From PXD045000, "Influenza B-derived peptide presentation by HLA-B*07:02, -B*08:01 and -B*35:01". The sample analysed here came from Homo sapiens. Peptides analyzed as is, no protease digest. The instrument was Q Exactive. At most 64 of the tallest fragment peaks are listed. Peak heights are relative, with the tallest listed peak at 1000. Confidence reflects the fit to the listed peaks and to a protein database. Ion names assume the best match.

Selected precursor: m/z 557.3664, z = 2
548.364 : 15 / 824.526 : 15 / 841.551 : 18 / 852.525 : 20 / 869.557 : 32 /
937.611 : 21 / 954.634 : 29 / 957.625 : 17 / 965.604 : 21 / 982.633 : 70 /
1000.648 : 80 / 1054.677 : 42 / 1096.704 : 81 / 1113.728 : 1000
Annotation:
548.364  precursor-H2O^2+
841.551  a7
852.525  b7-NH3
869.557  b7
954.634  a8
957.625  y8
965.604  b8-NH3
982.633  b8
1113.728  precursor
Sequence: RPRKAFLLL (probable, 90%)
Molecular formula: C53H92N16O10
Explained intensity: 84%
From protein: Protein disulfide-isomerase A4 (PDIA4, P13667)
Taxon: Homo sapiens
Order not shown by the fragments: P2-L7